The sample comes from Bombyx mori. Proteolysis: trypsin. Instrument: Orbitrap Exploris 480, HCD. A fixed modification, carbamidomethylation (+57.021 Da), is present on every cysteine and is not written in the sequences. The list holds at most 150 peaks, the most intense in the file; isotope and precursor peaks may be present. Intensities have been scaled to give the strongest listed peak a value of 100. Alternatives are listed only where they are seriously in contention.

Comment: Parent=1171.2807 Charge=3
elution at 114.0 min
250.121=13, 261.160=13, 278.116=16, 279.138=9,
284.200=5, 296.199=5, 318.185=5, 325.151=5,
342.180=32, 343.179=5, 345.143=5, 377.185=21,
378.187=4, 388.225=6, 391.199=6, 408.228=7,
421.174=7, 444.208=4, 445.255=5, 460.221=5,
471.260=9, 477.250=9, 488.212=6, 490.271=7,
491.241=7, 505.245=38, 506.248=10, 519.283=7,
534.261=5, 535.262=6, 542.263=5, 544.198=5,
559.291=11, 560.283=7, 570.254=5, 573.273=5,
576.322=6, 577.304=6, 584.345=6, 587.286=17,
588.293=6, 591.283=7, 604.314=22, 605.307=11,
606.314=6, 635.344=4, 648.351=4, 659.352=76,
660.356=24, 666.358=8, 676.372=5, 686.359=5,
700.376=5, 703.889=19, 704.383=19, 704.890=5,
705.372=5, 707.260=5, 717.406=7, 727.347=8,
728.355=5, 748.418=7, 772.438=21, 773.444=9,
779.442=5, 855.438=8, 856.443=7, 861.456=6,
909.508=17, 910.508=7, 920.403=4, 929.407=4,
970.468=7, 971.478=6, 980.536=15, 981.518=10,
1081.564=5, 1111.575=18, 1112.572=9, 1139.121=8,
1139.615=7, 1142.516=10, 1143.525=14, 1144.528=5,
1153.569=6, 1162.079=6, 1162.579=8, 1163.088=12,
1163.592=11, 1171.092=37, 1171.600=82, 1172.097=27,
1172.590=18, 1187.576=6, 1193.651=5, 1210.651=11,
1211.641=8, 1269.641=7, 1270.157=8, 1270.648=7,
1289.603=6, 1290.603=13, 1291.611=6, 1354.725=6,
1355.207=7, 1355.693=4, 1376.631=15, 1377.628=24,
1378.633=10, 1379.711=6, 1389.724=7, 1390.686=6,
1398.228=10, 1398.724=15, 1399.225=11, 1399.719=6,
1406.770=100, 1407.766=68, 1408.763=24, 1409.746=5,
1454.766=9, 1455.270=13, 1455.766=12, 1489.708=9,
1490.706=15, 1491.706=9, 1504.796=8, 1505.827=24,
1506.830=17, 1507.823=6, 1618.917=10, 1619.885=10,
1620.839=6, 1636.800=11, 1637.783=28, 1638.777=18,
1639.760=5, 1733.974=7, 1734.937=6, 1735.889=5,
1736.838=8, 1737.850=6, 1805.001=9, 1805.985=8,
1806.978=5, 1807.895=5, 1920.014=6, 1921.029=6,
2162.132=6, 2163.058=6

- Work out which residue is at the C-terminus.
  The residue is arginine (R).

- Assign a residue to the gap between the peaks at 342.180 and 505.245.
  Gap: 163.065 | Match: tyrosine (Y) | Residue mass: 163.063

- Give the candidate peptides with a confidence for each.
  NLNYVISGINVYNQDADIVPVVMAHLPAGTSAR
Chance of being right: 99%

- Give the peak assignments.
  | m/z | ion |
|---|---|
| 1406.770 | y14 |
| 659.352 | y7 |
| 1407.766 | y14 isotope |
| 505.245 | b4 |
| 342.180 | b3 |
| 1408.763 | y14 2nd isotope |
| 660.356 | y7 isotope |
| 1505.827 | y15 |
| 604.314 | b5 |
| 377.185 | int. NYV |
| 772.438 | y8 |
| 703.889 | y14++ |
| 1111.575 | y11 |
| 1506.830 | y15 isotope |
| 909.508 | y9 |
| 587.286 | b5-NH3 |
| 278.116 | int. NY |
| 1398.724 | y27++ isotope |
| 980.536 | y10 |
| 1455.270 | y28++ isotope |
| 250.121 | int. NY-CO |
| 1455.766 | y28++ 2nd isotope |
| 1399.225 | y27++ 2nd isotope |
| 1210.651 | y12 |
| 1618.917 | y16 |
| 1398.228 | y27++ |
| 506.248 | b4 isotope |
| 1454.766 | y28++ |
| 1112.572 | y11 isotope |
| 477.250 | a4 |
| 1805.001 | y18 |
| 773.444 | y8 isotope |
| 910.508 | y9 isotope |
| 1733.974 | y17 |
| 1389.724 | y14-NH3 |
| 1269.641 | y24++ |
| 717.406 | b6 |
| 490.271 | int. LNYV |
| 1399.719 | y27++ 3rd isotope |
| 1507.823 | y15 2nd isotope |
| 861.456 | b8 |
| 488.212 | b4-NH3 |
| 1920.014 | y19 |
| 1921.029 | y19 isotope |
| 576.322 | a5 |
| 391.199 | int. LNY |
| 588.293 | b5-NH3 isotope |
| 1354.725 | y26++ |
| 2162.132 | y21 |
| 325.151 | b3-NH3 |
| 700.376 | b6-NH3 |
| 296.199 | int. VPV |
| 343.179 | b3 isotope |
| 1081.564 | y21++ |
| 378.187 | int. NYV isotope |
| 635.344 | int. PVVMAH |

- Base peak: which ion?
  Peak at m/z 1406.770, assigned y14: the last 14 residues (PVVMAHLPAGTSAR), charge 1+.